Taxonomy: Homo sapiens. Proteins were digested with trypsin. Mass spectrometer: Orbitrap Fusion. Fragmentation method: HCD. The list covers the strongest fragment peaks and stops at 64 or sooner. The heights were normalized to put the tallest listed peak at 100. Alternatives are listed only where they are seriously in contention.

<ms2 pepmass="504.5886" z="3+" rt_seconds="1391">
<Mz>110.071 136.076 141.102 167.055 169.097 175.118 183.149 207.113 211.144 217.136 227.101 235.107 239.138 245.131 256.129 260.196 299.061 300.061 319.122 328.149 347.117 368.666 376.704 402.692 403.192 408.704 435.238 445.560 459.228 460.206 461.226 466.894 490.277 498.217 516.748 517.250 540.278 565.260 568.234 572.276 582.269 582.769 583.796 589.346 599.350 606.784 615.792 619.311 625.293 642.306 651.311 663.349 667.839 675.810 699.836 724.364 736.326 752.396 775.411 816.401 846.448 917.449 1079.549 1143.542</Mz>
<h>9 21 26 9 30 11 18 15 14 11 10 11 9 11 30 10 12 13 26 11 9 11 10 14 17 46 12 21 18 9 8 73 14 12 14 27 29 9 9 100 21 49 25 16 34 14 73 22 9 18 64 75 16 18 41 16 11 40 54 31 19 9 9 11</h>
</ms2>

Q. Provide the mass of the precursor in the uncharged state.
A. From (m/z − 1.00728) × 3 we get 1510.744 Da.

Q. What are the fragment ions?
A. 175.118 [y1 +R] | 435.238 [y3 +M(+15.99)L] | 663.349 [y5 +LD] | 816.401 [y6 +H(+15.99)] | 408.704 [y6²⁺] | 917.449 [y7 +T] | 459.228 [y7²⁺] | 1143.542 [y9 +PE] | 572.276 [y9²⁺] | 615.792 [y10²⁺ +S] | 651.311 [y11²⁺ +A] | 699.836 [y12²⁺ +P] | 466.894 [y12³⁺] | 211.144 [b2 +LP] | 599.350 [y5-CH4SO] | 376.704 [y6-CH4SO²⁺] | 1079.549 [y9-CH4SO] | 540.278 [y9-CH4SO²⁺] | 583.796 [y10-CH4SO²⁺] | 606.784 [y10-H2O²⁺] | 619.311 [y11-CH4SO²⁺] | 642.306 [y11-H2O²⁺] | 667.839 [y12-CH4SO²⁺] | 183.149 [a2] | 256.129 [int(PAS)] | 328.149 [int(PET)] | 110.071 [immonium H]

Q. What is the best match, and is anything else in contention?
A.
1. LPASPETH(+15.99)LDM(+15.99)LR: 0.90